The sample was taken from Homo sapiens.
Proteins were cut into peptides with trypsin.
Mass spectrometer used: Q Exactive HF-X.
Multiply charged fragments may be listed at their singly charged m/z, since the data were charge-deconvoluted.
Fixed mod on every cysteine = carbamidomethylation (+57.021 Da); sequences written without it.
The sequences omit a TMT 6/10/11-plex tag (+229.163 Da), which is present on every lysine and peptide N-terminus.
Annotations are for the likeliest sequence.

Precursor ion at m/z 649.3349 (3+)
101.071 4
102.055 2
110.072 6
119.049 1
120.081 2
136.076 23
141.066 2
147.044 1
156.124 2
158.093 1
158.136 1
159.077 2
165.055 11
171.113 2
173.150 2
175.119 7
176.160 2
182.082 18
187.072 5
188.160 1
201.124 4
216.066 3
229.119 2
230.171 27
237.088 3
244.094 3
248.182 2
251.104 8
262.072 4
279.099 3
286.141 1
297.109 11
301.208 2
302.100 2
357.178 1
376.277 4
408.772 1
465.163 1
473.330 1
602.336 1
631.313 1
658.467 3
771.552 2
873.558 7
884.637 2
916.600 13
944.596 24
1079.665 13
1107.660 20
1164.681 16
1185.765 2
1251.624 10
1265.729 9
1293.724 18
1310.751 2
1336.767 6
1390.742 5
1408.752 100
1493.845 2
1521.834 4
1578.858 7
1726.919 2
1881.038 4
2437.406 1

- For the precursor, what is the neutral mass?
  Take the m/z, subtract 1.00728, multiply what remains by 3, and you get 1944.983 Da.

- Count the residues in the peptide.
  15 residues in total.

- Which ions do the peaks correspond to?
  y1 +Y 182.082
y2 +D 297.109
b1 +A 301.208
b2 +K 658.467
b4 2+ +TG 408.772
b5 +G 873.558
b6 +A 944.596
b7 +Y 1107.660
b8 +G 1164.681
b9 +E 1293.724
b10 +D 1408.752
b11 +L 1521.834
b12 +G 1578.858
y2-H2O 279.099
b10-H2O 1390.742
a6 916.600
a7 1079.665
a9 1265.729
a11 1493.845
internal TG-H2O 141.066
internal TG 159.077
internal LG 171.113
internal GE 187.072
internal DL-CO 201.124
internal DL 229.119
internal GAD 244.094
internal DLG 286.141
internal GED 302.100
internal DLGA 357.178
internal YGED 465.163
E immonium 102.055
Y immonium 136.076
whole tag 230.171

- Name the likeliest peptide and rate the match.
  AKTGGAYGEDLGADY
How sure: 99%

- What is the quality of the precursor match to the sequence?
  With a calculated m/z of 649.3351, the error comes to -0.3 ppm.

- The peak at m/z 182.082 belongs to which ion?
  Identity of m/z 182.082: y1 - the last residue (Y), charge 1+.